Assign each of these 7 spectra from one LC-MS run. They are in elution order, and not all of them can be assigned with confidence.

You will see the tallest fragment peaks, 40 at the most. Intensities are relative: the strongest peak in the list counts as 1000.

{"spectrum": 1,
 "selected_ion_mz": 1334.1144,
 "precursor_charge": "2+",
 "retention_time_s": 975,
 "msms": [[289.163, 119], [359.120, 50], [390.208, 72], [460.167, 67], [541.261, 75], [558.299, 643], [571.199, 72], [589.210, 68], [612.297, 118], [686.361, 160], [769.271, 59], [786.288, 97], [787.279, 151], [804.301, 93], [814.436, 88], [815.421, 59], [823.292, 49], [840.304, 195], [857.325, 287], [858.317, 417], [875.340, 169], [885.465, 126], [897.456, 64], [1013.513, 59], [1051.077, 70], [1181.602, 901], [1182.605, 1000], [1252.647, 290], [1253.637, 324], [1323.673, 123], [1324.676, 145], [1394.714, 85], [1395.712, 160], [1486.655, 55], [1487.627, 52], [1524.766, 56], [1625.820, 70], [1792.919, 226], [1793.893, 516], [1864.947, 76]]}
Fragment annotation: {"y3": 289.163, "b3": 359.120, "y4": 390.208, "b4": 460.167, "internal-PATEAA": 541.261, "y6": 558.299, "b5-H2O": 571.199, "b5": 589.210, "y7": 686.361, "b7-H2O": 786.288, "b7-NH3": 787.279, "b7": 804.301, "b8-H2O": 857.325, "b8-NH3": 858.317, "b8": 875.340, "y10": 1013.513, "y12": 1181.602, "y12+i": 1182.605, "y13": 1252.647, "y14": 1323.673, "y14+i": 1324.676, "y15": 1394.714}
Putative IDs:
#1 NN(+0.98)ETENTAPATEAAAPAQAQQPATGGR (possible, 55%)
#2 N(+0.98)NETENTAPATEAAAPAQAQQPATGGR (possible, 45%)
Too few site-determining ions to place the modification firmly.

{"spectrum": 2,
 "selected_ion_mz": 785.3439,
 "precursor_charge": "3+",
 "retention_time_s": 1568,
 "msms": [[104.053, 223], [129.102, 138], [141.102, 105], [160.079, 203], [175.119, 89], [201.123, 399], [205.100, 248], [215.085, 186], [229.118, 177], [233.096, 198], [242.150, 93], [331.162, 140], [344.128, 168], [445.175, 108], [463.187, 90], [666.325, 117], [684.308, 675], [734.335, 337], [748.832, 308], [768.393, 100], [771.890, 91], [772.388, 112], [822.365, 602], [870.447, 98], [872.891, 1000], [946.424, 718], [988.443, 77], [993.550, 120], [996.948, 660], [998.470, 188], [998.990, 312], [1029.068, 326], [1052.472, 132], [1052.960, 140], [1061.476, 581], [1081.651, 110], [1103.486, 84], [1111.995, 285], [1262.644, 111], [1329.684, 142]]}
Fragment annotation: {"M immonium": 104.053, "y1": 175.119, "a2": 205.100, "b2-H2O": 215.085, "b2": 233.096, "b3-H2O": 344.128, "b4-H2O": 445.175, "b4": 463.187, "y12^2": 684.308, "y13^2": 748.832, "y14^2": 822.365, "y15^2": 872.891, "y16^2": 946.424, "y17-NH3^2": 988.443, "y17^2": 996.948, "y18-H2O^2": 1052.472, "y18^2": 1061.476, "y19-NH3^2": 1103.486, "y19^2": 1111.995}
Putative IDs:
#1 MTETFTFEPNREC(+71.04)GGTYSGR (unlikely, 35%)

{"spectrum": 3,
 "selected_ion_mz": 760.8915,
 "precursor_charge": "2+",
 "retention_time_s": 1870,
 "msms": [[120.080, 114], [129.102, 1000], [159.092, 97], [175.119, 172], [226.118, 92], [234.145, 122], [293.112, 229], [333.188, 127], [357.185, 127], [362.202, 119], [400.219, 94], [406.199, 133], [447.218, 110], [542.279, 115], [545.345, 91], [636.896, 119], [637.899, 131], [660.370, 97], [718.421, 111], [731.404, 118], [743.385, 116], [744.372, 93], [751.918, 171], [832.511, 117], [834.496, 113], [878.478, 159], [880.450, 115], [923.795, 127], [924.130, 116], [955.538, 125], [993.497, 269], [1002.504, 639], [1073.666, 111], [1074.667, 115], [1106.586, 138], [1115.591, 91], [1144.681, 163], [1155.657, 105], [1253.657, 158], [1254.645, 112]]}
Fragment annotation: {"y1": 175.119, "b2": 293.112, "y3-H2O": 357.185, "b3": 406.199, "y9": 1002.504, "y10": 1115.591}
Putative IDs:
#1 EYIIPVC(+71.04)VSAEAR (unlikely, 35%)

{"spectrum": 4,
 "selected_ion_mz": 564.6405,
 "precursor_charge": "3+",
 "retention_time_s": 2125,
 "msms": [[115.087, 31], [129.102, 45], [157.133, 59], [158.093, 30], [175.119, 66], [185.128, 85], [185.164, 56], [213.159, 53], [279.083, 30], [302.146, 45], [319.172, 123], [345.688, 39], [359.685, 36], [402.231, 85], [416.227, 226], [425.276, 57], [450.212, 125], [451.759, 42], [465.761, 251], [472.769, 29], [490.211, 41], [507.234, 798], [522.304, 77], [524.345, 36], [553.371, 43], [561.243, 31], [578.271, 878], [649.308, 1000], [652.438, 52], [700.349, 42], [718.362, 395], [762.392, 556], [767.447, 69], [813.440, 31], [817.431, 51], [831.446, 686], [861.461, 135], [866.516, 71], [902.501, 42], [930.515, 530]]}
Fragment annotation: {"y1-NH3": 158.093, "y1": 175.119, "y3-NH3": 302.146, "y3": 319.172, "y4": 450.212, "y5-NH3": 490.211, "y5": 507.234}
Putative IDs:
#1 LLSGQRRTVSSGMSGR (unlikely, 30%)

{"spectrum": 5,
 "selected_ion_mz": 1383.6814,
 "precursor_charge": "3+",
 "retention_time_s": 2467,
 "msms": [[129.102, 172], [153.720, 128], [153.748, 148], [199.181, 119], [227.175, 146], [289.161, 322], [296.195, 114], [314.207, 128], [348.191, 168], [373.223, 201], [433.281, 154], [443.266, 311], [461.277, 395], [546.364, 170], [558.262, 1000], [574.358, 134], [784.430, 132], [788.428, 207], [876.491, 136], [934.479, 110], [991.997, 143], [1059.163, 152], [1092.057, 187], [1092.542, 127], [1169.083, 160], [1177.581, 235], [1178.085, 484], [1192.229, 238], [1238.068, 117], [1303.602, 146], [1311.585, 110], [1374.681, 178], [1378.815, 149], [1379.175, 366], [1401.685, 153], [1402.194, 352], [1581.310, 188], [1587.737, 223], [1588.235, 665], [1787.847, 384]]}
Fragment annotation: {"a2": 199.181, "b2": 227.175, "y2": 289.161, "b3-H2O": 296.195, "b3": 314.207, "internal-LSF": 348.191, "a4": 433.281, "b4-H2O": 443.266, "b4": 461.277, "a5": 546.364, "y5": 558.262, "b5": 574.358, "y7": 784.430, "y12": 1303.602, "y26^2": 1402.194, "y33^2": 1787.847}
Putative IDs:
#1 LLSFLPSNNTEEPPHKLDTPLDLSADEGMSDLIPGDNR via the M+1 peak (unlikely, 30%)
#2 LLSFLPSNNTEEPPHKLN(+0.98)TPLDLSADEGMSDLIPGDNR via the M+1 peak (unlikely, 10%)
#3 LLSFLPSN(+0.98)NTEEPPHKLNTPLDLSADEGMSDLIPGDNR via the M+1 peak (unlikely, 5%)
#4 LLSFLPSNN(+0.98)TEEPPHKLNTPLDLSADEGMSDLIPGDNR via the M+1 peak (unlikely, 5%)

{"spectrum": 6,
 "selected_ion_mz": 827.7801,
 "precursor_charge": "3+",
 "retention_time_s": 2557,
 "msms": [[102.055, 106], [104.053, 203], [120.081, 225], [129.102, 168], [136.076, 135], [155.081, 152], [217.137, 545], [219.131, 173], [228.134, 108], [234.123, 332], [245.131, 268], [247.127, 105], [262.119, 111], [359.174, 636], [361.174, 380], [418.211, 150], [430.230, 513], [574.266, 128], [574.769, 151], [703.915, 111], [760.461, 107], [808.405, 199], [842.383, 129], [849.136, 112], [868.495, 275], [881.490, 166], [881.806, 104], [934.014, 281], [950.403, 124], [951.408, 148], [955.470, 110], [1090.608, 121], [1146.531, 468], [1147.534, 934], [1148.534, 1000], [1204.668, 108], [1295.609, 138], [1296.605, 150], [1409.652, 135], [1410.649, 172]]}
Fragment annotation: {"E immonium": 102.055, "F immonium": 120.081, "y1-H2O": 129.102, "Y immonium": 136.076, "b2": 155.081, "y3": 418.211, "y6": 842.383, "y15-H2O^2": 934.014, "y7": 955.470}
Putative IDs:
#1 GPITLDGKKLENFLIYNFPC(+71.04)K (unlikely, 35%)

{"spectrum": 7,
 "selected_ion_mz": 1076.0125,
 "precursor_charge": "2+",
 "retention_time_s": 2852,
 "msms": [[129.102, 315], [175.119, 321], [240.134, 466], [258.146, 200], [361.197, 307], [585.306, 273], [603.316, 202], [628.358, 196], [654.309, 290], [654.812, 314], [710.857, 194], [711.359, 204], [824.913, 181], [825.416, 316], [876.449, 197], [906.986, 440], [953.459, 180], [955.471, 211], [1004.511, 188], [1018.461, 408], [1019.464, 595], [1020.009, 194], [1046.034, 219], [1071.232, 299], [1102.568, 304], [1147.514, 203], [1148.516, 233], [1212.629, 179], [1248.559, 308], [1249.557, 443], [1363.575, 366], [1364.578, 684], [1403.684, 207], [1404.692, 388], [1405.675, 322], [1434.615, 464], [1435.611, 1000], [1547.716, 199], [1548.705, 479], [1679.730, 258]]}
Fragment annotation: {"y1": 175.119, "b3-H2O": 240.134, "b3": 258.146, "y2": 361.197, "b6-H2O": 585.306, "b6": 603.316, "y8": 1018.461, "y8+i": 1019.464, "y9": 1147.514, "y9+i": 1148.516, "y10": 1248.559, "y10+i": 1249.557, "y11": 1363.575, "y11+i": 1364.578, "y12": 1434.615, "y12+i": 1435.611, "y13": 1547.716}
Putative IDs:
#1 GSLLTMLADTEGENEEVWR via the M+1 peak (confident, 99%)
PTMs: none; Share of listed intensity explained: 52%; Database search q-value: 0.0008

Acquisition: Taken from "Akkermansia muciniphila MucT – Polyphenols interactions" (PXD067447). The sample analysed here came from Akkermansia muciniphila ATCC BAA-835. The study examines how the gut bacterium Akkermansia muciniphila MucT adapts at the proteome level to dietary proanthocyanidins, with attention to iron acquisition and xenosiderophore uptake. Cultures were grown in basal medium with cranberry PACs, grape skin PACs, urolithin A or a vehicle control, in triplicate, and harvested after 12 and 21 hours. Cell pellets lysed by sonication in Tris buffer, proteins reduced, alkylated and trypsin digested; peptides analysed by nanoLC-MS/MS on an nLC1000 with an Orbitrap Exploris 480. Sample conditions: strain: MucT (ATCC BAA-835); material: cells; medium: basal medium; treatment: vehicle control; time: 12 h. Peptides were produced with trypsin as the protease. The instrument was Orbitrap Exploris 480, and the fragmentation method was HCD.